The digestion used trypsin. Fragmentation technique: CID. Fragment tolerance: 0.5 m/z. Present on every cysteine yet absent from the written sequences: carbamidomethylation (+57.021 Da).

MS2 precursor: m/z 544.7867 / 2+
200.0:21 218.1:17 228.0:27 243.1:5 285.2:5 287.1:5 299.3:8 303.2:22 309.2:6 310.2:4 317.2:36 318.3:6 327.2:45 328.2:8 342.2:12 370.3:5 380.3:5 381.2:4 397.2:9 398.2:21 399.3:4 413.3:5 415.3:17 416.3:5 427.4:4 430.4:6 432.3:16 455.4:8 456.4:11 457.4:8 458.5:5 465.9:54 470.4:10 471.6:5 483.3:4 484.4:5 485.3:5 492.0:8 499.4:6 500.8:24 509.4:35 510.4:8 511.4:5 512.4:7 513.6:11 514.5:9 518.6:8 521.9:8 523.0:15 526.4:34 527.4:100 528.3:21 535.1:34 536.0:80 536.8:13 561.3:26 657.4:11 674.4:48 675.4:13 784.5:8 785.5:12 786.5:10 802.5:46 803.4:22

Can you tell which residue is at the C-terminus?
Arginine [R].

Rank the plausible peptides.
ASKQLEEQR (high, 99%)

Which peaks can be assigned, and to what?
- 285.2: y2-H2O
- 287.1: b3
- 303.2: y2
- 397.2: b4-H2O
- 398.2: b4-NH3
- 399.3: b4-NH3 13C
- 415.3: b4
- 416.3: b4 13C
- 432.3: y3
- 465.9: y7++
- 509.4: y8++
- 536.0: p-H2O++
- 561.3: y4
- 657.4: b6
- 674.4: y5
- 675.4: y5 13C
- 784.5: y6-H2O
- 802.5: y6
- 803.4: y6 13C